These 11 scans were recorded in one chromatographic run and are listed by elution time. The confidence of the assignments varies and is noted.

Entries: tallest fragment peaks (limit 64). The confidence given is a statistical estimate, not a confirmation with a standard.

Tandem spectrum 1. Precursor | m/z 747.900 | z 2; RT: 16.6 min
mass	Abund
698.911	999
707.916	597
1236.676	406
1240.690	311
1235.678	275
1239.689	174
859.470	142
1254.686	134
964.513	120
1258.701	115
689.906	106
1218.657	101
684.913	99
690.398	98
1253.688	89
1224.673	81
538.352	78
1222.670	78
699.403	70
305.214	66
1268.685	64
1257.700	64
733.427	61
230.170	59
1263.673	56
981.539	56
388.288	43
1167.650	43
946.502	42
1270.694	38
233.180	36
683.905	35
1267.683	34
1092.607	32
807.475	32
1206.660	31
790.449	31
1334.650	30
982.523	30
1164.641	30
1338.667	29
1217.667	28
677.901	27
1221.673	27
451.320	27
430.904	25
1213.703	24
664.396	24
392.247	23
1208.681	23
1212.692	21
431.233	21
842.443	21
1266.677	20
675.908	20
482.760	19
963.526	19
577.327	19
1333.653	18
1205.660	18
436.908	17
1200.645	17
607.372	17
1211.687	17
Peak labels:
| m/z | ion |
|---|---|
| 451.32 | y1 |
| 538.35 | y2 |
| 392.25 | b1 |
| 577.33 | b3 |
| 733.43 | b4 |
| 790.45 | b5 |
| 607.37 | y3-H3PO4 |
| 664.40 | y4-H3PO4 |
| 859.47 | b6-H3PO4 |
| 946.50 | b7-H3PO4 |
| 698.91 | prec-H3PO4++ |
| 305.21 | intact tag |
Peptide: [+304.2071]-SGQRGS[+79.9663]SK[+304.2071] (98%)
Organism: Homo sapiens

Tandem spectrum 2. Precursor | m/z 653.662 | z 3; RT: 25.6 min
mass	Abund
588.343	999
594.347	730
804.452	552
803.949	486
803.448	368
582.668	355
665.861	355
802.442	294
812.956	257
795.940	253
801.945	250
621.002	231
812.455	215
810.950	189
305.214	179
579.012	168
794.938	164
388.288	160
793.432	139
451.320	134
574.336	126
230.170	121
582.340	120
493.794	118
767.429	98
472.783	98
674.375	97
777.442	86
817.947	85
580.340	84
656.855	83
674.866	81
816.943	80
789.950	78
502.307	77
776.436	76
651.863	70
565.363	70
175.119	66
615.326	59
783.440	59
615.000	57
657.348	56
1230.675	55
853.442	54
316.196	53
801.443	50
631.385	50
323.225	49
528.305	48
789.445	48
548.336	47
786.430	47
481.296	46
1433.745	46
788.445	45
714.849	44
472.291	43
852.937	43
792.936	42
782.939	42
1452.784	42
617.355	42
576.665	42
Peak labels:
| m/z | ion |
|---|---|
| 451.32 | y1 |
| 548.34 | b3 |
| 777.44 | y4-H3PO4 |
| 657.35 | y8-H3PO4++ |
| 617.36 | b4-H3PO4 |
| 853.44 | b5-H2O |
| 493.79 | b7-H3PO4++ |
| 621.00 | prec-H3PO4+++ |
| 305.21 | intact tag |
Peptide: [+304.2071]-GSVS[+79.9663]RGRS[+79.9663]QEK[+304.2071] (85%); or other (15%)
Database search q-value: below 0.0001; Organism: Homo sapiens

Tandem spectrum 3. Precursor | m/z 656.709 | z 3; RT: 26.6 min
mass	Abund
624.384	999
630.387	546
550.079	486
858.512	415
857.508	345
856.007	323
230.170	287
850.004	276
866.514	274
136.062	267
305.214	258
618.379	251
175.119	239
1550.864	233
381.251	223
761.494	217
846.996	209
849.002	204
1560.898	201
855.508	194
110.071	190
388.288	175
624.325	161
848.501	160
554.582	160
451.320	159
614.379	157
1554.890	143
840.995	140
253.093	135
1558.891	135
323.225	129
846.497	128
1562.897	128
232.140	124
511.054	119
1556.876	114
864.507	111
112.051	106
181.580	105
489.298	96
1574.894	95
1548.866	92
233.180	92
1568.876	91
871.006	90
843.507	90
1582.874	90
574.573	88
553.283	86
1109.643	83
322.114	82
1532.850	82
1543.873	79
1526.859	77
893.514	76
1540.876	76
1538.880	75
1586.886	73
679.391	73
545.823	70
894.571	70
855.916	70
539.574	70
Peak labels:
| m/z | ion |
|---|---|
| 175.12 | y1 |
| 232.14 | y2 |
| 761.49 | y4 |
| 381.25 | y4++ |
| 1558.89 | y8-H2O |
| 1109.64 | b5-H3PO4 |
| 848.50 | b8-H3PO4++ |
| 305.21 | intact tag |
| 849.00 | b8-H3PO4++ 13C |
Peptide: [+304.2071]-SK[+304.2071]ESS[+79.9663]PK[+304.2071]GR (70%); or [+304.2071]-S[+79.9663]K[+304.2071]ESSPK[+304.2071]GR (10%); or [+304.2071]-SK[+304.2071]ES[+79.9663]SPK[+304.2071]GR (10%)
The doubt is over which residue is modified.
Organism: Homo sapiens

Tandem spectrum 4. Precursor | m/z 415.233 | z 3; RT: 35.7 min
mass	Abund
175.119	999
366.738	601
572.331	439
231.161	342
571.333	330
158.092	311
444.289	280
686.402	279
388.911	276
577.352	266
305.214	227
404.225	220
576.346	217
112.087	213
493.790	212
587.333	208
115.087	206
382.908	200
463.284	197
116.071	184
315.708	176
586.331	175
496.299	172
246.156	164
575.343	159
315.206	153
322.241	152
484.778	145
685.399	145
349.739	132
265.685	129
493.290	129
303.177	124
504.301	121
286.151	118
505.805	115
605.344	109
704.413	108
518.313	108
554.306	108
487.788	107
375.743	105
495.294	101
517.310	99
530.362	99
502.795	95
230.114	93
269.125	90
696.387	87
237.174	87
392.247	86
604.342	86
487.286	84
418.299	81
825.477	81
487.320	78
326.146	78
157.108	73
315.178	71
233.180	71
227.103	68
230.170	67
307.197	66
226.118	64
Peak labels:
| m/z | ion |
|---|---|
| 175.12 | y1 |
| 303.18 | y2 |
| 404.23 | y3 |
| 517.31 | y4 |
| 231.16 | b1++ |
| 157.11 | y1-H2O |
| 158.09 | y1-NH3 |
| 286.15 | y2-NH3 |
| 586.33 | y5-H3PO4 |
| 685.40 | y6-H3PO4 |
| 315.21 | b3-H3PO4++ |
| 112.09 | imm R-NH3 |
| 305.21 | intact tag |
Peptide: [+304.2071]-RVS[+79.9663]LTQR (99%)
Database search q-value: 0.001; Organism: Homo sapiens

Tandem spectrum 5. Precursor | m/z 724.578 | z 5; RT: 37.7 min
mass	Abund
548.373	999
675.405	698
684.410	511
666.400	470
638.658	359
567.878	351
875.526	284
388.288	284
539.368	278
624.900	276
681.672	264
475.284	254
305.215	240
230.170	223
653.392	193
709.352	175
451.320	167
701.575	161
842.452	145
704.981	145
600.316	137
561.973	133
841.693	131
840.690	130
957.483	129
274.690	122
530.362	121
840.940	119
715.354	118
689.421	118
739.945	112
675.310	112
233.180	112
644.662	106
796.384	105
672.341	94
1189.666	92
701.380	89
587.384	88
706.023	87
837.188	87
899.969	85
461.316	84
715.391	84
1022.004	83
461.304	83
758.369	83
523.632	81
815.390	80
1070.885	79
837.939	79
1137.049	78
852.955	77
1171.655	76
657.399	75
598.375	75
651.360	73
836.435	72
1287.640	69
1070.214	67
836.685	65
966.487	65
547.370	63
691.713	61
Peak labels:
| m/z | ion |
|---|---|
| 451.32 | y1 |
| 548.37 | y2 |
| 274.69 | y2++ |
| 539.37 | y4++ |
| 567.88 | y5++ |
| 624.90 | y6++ |
| 689.42 | y7++ |
| 739.95 | y8++ |
| 461.32 | b1 |
| 598.38 | b2 |
| 657.40 | b6++ |
| 530.36 | y2-H2O |
| 842.45 | b10-H3PO4++ |
| 899.97 | b11-H3PO4++ |
| 957.48 | b12-H3PO4++ |
| 1022.00 | b13-H3PO4++ |
| 1137.05 | b15-H3PO4++ |
| 704.98 | prec-H3PO4^5 |
| 587.38 | int. PK[+304.2071]G |
| 305.22 | intact tag |
Peptide: [+304.2071]-RHPK[+304.2071]GEEGS[+79.9663]DDDETENGPK[+304.2071]PK[+304.2071] (99%)
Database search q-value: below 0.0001; Organism: Homo sapiens

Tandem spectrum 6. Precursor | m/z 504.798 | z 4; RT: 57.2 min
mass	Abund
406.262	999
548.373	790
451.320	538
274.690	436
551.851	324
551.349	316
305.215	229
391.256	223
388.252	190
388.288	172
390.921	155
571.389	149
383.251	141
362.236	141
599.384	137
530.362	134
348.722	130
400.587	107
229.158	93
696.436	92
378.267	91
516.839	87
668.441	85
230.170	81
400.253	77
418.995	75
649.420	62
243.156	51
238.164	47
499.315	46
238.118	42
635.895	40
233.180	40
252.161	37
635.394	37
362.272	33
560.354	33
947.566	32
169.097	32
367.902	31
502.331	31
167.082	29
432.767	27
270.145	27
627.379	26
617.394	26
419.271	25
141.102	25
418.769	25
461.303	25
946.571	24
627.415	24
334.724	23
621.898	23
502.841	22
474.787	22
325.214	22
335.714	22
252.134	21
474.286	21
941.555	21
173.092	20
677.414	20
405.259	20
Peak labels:
| m/z | ion |
|---|---|
| 451.32 | y1 |
| 548.37 | y2 |
| 274.69 | y2++ |
| 649.42 | y3 |
| 325.21 | y3++ |
| 406.26 | b1 |
| 516.84 | b4++ |
| 530.36 | y2-H2O |
| 400.25 | y5-H2O++ |
| 551.35 | b5-H3PO4++ |
| 635.39 | b7-H3PO4++ |
| 378.27 | a1 |
| 141.10 | int. PA-CO |
| 169.10 | int. PA |
| 173.09 | int. AT |
| 252.13 | int. PAT-H2O |
| 270.15 | int. PAT |
| 627.42 | int. PPK[+304.2071] |
| 305.22 | intact tag |
| 551.85 | b5-H3PO4++ 13C |
| 635.90 | b7-H3PO4++ 13C |
Peptide: [+304.2071]-TPPK[+304.2071]S[+79.9663]PATPK[+304.2071] (98%)
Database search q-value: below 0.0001; Organism: Homo sapiens

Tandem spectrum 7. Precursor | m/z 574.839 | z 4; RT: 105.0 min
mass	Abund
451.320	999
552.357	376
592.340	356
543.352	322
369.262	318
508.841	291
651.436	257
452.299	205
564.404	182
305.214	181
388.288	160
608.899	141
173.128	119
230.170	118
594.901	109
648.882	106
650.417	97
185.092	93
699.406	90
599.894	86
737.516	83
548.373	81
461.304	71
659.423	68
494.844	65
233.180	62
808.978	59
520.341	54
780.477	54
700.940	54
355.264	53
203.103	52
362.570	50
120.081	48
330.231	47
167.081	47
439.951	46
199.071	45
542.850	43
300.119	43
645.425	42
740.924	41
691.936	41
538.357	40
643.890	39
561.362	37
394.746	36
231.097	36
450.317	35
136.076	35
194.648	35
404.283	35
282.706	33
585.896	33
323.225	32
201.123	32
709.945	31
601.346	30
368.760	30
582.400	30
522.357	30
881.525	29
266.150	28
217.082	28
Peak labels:
| m/z | ion |
|---|---|
| 451.32 | y1 |
| 564.40 | y2 |
| 282.71 | y2++ |
| 651.44 | y3 |
| 780.48 | y4 |
| 881.53 | y5 |
| 737.52 | b1 |
| 369.26 | b1++ |
| 601.35 | b5++ |
| 452.30 | b3-H3PO4++ |
| 508.84 | b4-H3PO4++ |
| 552.36 | b5-H3PO4++ |
| 592.34 | b5-H2O++ |
| 608.90 | b6-H3PO4++ |
| 648.88 | b6-H2O++ |
| 659.42 | b7-H3PO4++ |
| 699.41 | b7-H2O++ |
| 709.95 | b8-H3PO4++ |
| 173.13 | int. IS-CO |
| 185.09 | int. TT-H2O |
| 199.07 | int. ES-H2O |
| 201.12 | int. IS |
| 203.10 | int. TT |
| 217.08 | int. ES |
| 231.10 | int. TE |
| 305.21 | intact tag |
Peptide: [+304.2071]-K[+304.2071]PS[+79.9663]ISITTESLK[+304.2071] (95%)
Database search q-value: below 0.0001; Organism: Homo sapiens

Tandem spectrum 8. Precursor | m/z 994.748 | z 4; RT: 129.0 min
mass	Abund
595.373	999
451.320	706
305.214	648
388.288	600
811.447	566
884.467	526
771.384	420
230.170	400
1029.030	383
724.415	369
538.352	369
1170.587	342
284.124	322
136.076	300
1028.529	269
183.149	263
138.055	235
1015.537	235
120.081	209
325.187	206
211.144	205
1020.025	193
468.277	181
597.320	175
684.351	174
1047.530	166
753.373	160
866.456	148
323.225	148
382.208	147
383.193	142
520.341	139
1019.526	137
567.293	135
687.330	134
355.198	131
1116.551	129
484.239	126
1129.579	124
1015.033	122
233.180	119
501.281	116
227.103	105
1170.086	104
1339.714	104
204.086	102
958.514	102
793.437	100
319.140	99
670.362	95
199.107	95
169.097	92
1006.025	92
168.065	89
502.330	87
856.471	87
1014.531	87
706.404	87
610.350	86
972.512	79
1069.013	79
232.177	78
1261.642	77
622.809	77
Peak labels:
| m/z | ion |
|---|---|
| 451.32 | y1 |
| 538.35 | y2 |
| 595.37 | y3 |
| 724.42 | y4 |
| 811.45 | y5 |
| 958.51 | y6 |
| 1015.54 | y7 |
| 1129.58 | y8 |
| 1339.71 | y10 |
| 670.36 | y10++ |
| 468.28 | b1 |
| 597.32 | b2 |
| 684.35 | b3 |
| 771.38 | b4 |
| 884.47 | b5 |
| 1047.53 | b6 |
| 520.34 | y2-H2O |
| 706.40 | y4-H2O |
| 793.44 | y5-H2O |
| 753.37 | b4-H2O |
| 866.46 | b5-H2O |
| 1116.55 | b7-H3PO4 |
| 1028.53 | b12-H3PO4++ |
| 1069.01 | b12-NH3++ |
| 1170.09 | b15-H3PO4++ |
| 856.47 | a5 |
| 169.10 | int. PA |
| 183.15 | int. PL-CO |
| 199.11 | int. TP |
| 211.14 | int. PL |
| 284.12 | int. PAD |
| 319.14 | int. NGF |
| 325.19 | int. PLN |
| 382.21 | int. PLNG |
| 383.19 | int. PADV |
| 484.24 | int. PADVT |
| 120.08 | imm F |
| 136.08 | imm Y |
| 305.21 | intact tag |
| 1029.03 | b12-H3PO4++ 13C |
Peptide: [+304.2071]-YESSLYS[+79.9663]QEYSK[+304.2071]PADVTPLNGFSEGSK[+304.2071] (98%)
Organism: Homo sapiens

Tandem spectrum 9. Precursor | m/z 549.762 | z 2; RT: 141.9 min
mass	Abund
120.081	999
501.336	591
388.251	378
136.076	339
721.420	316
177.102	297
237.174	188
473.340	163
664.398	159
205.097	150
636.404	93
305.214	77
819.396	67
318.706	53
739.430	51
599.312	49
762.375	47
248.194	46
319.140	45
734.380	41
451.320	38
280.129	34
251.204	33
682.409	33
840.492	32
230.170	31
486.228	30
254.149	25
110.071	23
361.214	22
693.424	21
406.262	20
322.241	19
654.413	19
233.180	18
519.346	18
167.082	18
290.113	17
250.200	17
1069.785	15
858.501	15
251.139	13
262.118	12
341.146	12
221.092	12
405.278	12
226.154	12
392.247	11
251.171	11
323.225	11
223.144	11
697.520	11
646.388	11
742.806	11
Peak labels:
| m/z | ion |
|---|---|
| 280.13 | y3 |
| 486.23 | b1 |
| 599.31 | b2 |
| 762.38 | b3 |
| 819.40 | b4 |
| 262.12 | y3-H2O |
| 319.14 | y4-H2O |
| 501.34 | b2-H3PO4 |
| 664.40 | b3-H3PO4 |
| 721.42 | b4-H3PO4 |
| 734.38 | a3 |
| 177.10 | int. GF-CO |
| 205.10 | int. GF |
| 221.09 | int. YG |
| 120.08 | imm F |
| 136.08 | imm Y |
| 305.21 | intact tag |
Peptide: [+304.2071]-T[+79.9663]LYGFGG (99%)
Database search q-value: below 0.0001; Organism: Homo sapiens

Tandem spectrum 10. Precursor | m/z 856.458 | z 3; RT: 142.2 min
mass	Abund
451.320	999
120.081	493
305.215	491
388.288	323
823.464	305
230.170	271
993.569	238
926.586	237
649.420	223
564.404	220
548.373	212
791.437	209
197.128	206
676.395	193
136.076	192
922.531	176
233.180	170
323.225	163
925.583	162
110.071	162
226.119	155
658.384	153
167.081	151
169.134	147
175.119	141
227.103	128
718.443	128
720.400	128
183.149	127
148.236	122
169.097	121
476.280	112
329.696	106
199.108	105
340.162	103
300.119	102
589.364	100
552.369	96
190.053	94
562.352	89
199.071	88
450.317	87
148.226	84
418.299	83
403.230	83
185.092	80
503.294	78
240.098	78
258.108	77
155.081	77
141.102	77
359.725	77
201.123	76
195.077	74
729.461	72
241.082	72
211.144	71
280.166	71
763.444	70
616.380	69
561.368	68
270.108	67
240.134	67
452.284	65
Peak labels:
| m/z | ion |
|---|---|
| 175.12 | y1 |
| 503.29 | y4 |
| 616.38 | y5 |
| 729.46 | y6 |
| 925.58 | y8 |
| 452.28 | b1 |
| 720.40 | b4-H2O |
| 791.44 | b5-H2O |
| 120.08 | imm F |
| 305.22 | intact tag |
Peptide: [+304.2071]-FAQSAPGS[+79.9663]PLSSQPVLITVQR (65%); or [+304.2071]-FAQSAPGSPLSS[+79.9663]QPVLITVQR (10%); or [+304.2071]-FAQSAPGSPLS[+79.9663]SQPVLITVQR (10%); or other (15%)
The doubt is over which residue is modified.
Organism: Homo sapiens

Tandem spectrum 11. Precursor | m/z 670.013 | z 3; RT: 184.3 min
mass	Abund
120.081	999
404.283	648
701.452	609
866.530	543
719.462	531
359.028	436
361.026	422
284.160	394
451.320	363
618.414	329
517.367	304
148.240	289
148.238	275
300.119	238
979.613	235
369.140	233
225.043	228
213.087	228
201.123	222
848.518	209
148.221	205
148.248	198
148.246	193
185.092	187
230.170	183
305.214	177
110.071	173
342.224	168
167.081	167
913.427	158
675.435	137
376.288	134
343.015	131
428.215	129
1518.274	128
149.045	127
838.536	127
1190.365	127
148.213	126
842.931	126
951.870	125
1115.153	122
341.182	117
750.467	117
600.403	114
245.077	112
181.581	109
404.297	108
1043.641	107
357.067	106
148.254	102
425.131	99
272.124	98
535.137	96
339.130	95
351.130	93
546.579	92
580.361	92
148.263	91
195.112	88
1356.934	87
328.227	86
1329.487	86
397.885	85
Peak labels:
| m/z | ion |
|---|---|
| 404.28 | b1 |
| 517.37 | b2 |
| 618.41 | b3 |
| 719.46 | b4 |
| 866.53 | b5 |
| 979.61 | b6 |
| 201.12 | y2-H3PO4 |
| 600.40 | b3-H2O |
| 701.45 | b4-H2O |
| 848.52 | b5-H2O |
| 376.29 | a1 |
| 838.54 | a5 |
| 300.12 | int. PDS |
| 120.08 | imm F |
| 305.21 | intact tag |
Peptide: [+304.2071]-VLTTFLPDSSVSGTS[+79.9663]L (25%); or [+304.2071]-VLTTFLPDSSVS[+79.9663]GTSL (20%); or [+304.2071]-VLTTFLPDSS[+79.9663]VSGTSL (20%); or [+304.2071]-VLTTFLPDS[+79.9663]SVSGTSL (15%); or other (20%)
The doubt is over which residue is modified.

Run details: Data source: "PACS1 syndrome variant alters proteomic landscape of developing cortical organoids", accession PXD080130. Sampled organism(s): Homo sapiens. The proteins underwent trypsin digestion. MS/MS on Orbitrap Fusion Lumos, fragmentation by HCD.